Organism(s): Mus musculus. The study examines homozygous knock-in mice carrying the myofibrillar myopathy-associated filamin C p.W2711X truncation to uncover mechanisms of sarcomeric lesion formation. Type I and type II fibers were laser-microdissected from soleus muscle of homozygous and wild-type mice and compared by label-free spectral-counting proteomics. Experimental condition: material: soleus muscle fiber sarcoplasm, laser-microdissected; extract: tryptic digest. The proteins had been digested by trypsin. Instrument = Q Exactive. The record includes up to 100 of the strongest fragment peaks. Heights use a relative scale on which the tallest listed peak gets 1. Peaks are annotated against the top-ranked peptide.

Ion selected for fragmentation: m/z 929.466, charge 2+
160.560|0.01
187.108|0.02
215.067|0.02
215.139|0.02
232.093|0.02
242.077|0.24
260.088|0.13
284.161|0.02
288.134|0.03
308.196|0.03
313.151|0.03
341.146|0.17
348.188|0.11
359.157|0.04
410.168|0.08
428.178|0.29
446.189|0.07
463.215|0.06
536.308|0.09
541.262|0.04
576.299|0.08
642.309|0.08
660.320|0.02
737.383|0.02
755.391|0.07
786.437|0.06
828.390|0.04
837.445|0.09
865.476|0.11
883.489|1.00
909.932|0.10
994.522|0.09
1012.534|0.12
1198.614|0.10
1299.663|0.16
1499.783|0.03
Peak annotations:
m/z 348.188: y4
m/z 463.215: y5 +D
m/z 576.299: y6 +L
m/z 786.437: y8 +PL
m/z 883.489: y9 +P
m/z 1012.534: y10 +E
m/z 1198.614: y11 +W
m/z 1299.663: y12 +T
m/z 1499.783: y14 +SI
m/z 260.088: b2 +[Carbamidomethyl]-DS
m/z 359.157: b3 +V
m/z 446.189: b4 +S
m/z 660.320: b6 +IT
m/z 865.476: y9-H2O
m/z 994.522: y10-H2O
m/z 242.077: b2-H2O
m/z 341.146: b3-H2O
m/z 428.178: b4-H2O
m/z 541.262: b5-H2O
m/z 642.309: b6-H2O
m/z 828.390: b7-H2O
m/z 232.093: a2
m/z 187.108: int(SV)
m/z 215.139: int(IT)
m/z 288.134: int(TW)
m/z 308.196: int(PPL)
m/z 536.308: int(PPLLD)
Best match: [Carbamidomethyl]-DSVSITWEPPLLDGGSK
Certainty: likely
Observed mass: 1856.917 Da